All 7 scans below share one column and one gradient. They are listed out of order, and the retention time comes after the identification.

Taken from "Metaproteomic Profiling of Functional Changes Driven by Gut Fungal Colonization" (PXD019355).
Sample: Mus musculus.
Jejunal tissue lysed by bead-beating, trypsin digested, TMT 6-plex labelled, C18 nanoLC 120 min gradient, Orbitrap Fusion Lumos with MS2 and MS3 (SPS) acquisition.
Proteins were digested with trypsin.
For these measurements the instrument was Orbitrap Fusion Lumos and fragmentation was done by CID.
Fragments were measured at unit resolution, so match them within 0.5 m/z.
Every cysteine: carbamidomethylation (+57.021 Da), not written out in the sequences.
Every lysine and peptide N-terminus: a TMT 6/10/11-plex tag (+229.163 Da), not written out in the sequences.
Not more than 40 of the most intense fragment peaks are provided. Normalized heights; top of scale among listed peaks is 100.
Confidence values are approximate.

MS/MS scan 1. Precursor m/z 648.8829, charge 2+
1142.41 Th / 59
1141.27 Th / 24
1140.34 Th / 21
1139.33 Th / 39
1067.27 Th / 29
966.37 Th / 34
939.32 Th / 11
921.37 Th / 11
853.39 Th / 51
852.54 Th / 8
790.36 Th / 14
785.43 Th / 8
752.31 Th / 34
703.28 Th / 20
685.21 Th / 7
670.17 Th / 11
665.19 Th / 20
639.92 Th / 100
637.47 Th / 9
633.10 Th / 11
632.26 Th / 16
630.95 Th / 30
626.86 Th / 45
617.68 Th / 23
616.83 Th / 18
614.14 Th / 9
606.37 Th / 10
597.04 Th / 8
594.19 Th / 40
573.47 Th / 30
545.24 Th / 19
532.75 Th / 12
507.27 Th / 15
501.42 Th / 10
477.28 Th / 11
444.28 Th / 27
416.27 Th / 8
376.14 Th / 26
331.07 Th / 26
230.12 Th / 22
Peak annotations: 376.14 y1 +K | 507.27 y2 +M | 594.19 y3 +S | 665.19 y4 +A | 752.31 y5 +S | 853.39 y6 +T | 966.37 y7 +I | 331.07 b1 +T | 444.28 b2 +I | 545.24 b3 +T | 632.26 b4 +S | 703.28 b5 +A | 790.36 b6 +S | 921.37 b7 +M | 685.21 b5-H2O | 416.27 a2 | 639.92 parent-H2O^2
Peptide call: TITSASMK
Est. probability: 99%
RT (min): 50.1

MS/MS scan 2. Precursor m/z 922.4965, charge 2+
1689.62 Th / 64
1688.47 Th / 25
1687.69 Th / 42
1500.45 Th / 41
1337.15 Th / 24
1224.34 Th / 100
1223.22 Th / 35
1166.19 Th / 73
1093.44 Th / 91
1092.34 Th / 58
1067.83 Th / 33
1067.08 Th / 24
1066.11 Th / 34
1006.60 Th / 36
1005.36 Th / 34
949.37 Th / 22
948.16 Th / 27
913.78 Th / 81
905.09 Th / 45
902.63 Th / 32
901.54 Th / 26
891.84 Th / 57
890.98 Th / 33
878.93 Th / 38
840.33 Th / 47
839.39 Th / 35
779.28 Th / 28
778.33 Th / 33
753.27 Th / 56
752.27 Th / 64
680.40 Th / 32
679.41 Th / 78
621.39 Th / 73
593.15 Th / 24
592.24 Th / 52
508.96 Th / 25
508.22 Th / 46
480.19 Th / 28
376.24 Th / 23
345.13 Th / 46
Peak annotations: 376.24 y1 +K | 592.24 y3 +SE | 679.41 y4 +S | 778.33 y5 +V | 948.16 y7 +GL | 1005.36 y8 +G | 1092.34 y9 +S | 345.13 b1 +D | 508.22 b2 +Y | 621.39 b3 +I | 752.27 b4 +M | 839.39 b5 +S | 480.19 a2 | 913.78 parent-H2O^2 | 680.40 y4+i
Peptide call: DYIMSGGLVSSEK
Est. probability: 99%
RT (min): 87.2

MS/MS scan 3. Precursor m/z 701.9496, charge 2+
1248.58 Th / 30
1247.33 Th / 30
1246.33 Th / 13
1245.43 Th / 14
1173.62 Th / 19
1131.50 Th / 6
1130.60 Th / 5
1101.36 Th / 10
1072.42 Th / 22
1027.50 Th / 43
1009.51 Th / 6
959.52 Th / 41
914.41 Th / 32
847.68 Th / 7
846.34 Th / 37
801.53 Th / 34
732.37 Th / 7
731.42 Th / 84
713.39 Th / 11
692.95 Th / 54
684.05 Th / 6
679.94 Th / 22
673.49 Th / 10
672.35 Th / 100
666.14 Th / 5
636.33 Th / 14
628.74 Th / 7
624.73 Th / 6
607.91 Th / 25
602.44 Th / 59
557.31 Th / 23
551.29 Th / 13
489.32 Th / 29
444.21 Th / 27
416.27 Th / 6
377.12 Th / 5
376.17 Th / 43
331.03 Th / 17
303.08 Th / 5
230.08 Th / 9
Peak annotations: 376.17 y1 +K | 489.32 y2 +L | 602.44 y3 +L | 731.42 y4 +E | 846.34 y5 +D | 959.52 y6 +L | 1072.42 y7 +I | 331.03 b1 +T | 444.21 b2 +I | 557.31 b3 +L | 672.35 b4 +D | 801.53 b5 +E | 914.41 b6 +L | 1027.50 b7 +L | 713.39 y4-H2O | 1009.51 b7-H2O | 303.08 a1 | 416.27 a2 | 692.95 parent-H2O^2 | 377.12 y1+i | 673.49 b4+i | 732.37 y4+i
Peptide call: TILDELLK
Est. probability: 99%
RT (min): 119.8

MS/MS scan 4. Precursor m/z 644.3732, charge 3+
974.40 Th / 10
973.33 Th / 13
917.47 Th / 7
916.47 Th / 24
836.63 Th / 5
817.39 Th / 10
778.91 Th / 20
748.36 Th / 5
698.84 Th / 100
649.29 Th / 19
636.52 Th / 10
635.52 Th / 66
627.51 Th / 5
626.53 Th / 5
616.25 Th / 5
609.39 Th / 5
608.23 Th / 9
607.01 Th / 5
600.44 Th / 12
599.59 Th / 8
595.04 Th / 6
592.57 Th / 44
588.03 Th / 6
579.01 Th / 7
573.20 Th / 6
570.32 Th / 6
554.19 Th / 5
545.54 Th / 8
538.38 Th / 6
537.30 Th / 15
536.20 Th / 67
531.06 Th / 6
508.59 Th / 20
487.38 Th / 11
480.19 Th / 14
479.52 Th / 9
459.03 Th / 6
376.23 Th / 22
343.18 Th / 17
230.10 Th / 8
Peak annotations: 376.23 y1 +K | 536.20 y2 +C | 635.52 y3 +V | 748.36 y4 +L | 508.59 y7^2 +GPL | 817.39 b6 | 916.47 b7 +V | 973.33 b8 +G | 487.38 b8^2 | 592.57 b10^2 +PL | 649.29 b11^2 +L | 698.84 b12^2 +V | 778.91 b13^2 +C | 537.30 y2+i | 636.52 y3+i | 917.47 b7+i | 974.40 b8+i
Peptide call: DTNSGLVGPLLVCK
Est. probability: 99%
RT (min): 101.3

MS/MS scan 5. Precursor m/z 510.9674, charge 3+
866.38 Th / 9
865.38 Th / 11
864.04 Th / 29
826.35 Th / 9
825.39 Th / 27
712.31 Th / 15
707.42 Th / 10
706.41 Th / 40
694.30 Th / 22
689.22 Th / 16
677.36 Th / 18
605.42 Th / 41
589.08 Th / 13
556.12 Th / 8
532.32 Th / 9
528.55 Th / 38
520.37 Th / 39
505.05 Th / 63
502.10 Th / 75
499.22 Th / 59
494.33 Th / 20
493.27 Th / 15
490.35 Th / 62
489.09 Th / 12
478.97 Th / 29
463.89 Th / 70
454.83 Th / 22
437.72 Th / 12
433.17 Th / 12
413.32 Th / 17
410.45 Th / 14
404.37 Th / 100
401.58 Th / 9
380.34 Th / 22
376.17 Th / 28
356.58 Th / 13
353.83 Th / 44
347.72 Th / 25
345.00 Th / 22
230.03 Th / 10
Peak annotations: 376.17 y1 +K | 490.35 y2 +N | 605.42 y3 +D | 706.41 y4 +T | 353.83 y4^2 | 410.45 y5^2 +I | 502.10 y7^2 +PS | 528.55 b3 +VAQ | 712.31 b5 +PS | 356.58 b5^2 | 825.39 b6 +I | 413.32 b6^2 | 463.89 b7^2 +T | 347.72 b5-H2O^2 | 404.37 b6-H2O^2 | 454.83 b7-H2O^2 | 505.05 parent-H2O^3 | 707.42 y4+i | 826.35 b6+i
Peptide call: VAQPSITDNK
Est. probability: 99%
RT (min): 53.8

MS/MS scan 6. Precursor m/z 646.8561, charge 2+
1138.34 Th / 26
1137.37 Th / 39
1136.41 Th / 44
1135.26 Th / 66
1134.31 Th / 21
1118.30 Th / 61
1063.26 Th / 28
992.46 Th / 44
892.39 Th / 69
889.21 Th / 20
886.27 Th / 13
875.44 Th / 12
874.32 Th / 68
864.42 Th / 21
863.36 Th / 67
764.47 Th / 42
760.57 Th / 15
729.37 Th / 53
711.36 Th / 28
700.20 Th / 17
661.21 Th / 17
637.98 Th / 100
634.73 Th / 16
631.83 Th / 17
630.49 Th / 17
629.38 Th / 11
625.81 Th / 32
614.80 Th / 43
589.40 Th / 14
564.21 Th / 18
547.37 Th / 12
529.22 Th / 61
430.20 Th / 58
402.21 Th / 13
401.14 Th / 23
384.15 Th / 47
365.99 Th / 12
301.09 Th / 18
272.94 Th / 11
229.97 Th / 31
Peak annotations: 401.14 y3 +PER | 564.21 y4 +Y | 764.47 y6 +LS | 863.36 y7 +V | 992.46 y8 +E | 301.09 b1 +A | 430.20 b2 +E | 529.22 b3 +V | 729.37 b5 +LS | 892.39 b6 +Y | 384.15 y3-NH3 | 711.36 b5-H2O | 637.98 parent-H2O^2 | 864.42 y7+i
Peptide call: AEVLSYPER
Est. probability: 99%
RT (min): 58.6

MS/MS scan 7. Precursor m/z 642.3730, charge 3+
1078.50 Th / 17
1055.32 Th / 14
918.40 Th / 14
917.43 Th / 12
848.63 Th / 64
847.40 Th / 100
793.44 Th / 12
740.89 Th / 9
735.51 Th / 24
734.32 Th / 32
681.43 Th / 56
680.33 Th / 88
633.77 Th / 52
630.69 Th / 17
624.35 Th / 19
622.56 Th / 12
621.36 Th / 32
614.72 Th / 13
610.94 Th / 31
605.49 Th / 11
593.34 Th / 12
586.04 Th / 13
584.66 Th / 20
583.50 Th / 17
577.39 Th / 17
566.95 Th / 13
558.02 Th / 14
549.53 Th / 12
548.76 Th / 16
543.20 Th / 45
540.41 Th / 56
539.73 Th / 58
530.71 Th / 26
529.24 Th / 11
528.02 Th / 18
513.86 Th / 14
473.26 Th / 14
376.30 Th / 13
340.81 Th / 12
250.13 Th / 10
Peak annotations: 680.33 y6 | 340.81 y6^2 | 793.44 y7 +L | 1078.50 y10 +PTS | 539.73 y10^2 | 621.36 b3 +YID | 734.32 b4 +L | 847.40 b5 +L | 566.95 b8^2 +PTS | 740.89 b11^2 +LPH | 530.71 y10-H2O^2 | 593.34 a3
Peptide call: YIDLLPTSLPHAVTR
Est. probability: 99%
RT (min): 101.8